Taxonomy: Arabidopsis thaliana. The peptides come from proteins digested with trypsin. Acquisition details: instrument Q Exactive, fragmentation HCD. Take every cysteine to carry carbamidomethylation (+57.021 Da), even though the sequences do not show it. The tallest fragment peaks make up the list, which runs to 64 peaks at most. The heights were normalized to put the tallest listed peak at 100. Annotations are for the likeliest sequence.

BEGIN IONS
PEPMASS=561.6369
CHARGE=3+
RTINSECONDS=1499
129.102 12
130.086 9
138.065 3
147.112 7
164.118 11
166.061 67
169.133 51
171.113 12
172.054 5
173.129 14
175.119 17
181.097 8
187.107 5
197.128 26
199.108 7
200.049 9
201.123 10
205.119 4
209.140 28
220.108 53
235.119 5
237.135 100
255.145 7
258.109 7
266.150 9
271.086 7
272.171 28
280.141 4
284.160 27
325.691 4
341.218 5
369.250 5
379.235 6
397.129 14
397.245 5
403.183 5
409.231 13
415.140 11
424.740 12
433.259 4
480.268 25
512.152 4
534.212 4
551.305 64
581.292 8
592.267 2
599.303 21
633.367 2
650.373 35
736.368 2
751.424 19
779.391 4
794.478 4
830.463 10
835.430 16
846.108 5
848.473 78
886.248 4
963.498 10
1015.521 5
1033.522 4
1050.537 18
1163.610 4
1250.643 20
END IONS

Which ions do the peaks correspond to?
175.12 is y1 +R; 272.17 is y2 +P; 409.23 is y3 +H; 205.12 is y3++; 480.27 is y4 +A; 551.31 is y5 +A; 650.37 is y6 +V; 325.69 is y6++; 751.42 is y7 +T; 848.47 is y8 +P; 424.74 is y8++; 963.50 is y9 +D; 1050.54 is y10 +S; 1163.61 is y11 +L; 1250.64 is y12 +S; 237.14 is b2 +VH; 433.26 is b4 +PV; 633.37 is b6 +SL; 835.43 is b8 +SD; 1033.52 is b10 +PT; 255.15 is y2-NH3; 830.46 is y8-H2O; 1015.52 is b10-H2O; 209.14 is a2; 169.13 is int(PV-CO); 171.11 is int(VA); 173.13 is int(SL-CO); 181.10 is int(PT-H2O); 187.11 is int(VS); 197.13 is int(PV); 199.11 is int(PT); 201.12 is int(SL); 235.12 is int(HP); 266.15 is int(PVS-H2O); 280.14 is int(AAH); 284.16 is int(PVS); 397.25 is int(PVSL); 403.18 is int(SLSD); 599.30 is int(PVSLSD)

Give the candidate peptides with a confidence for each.
VHPVSLSDPTVAAHPR [99%]

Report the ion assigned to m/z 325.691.
m/z 325.691 is due to y6++, that is, the last 6 residues (VAAHPR), charge 2+.

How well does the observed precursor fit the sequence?
The m/z should be 561.6373 in theory, so the error is -0.7 ppm.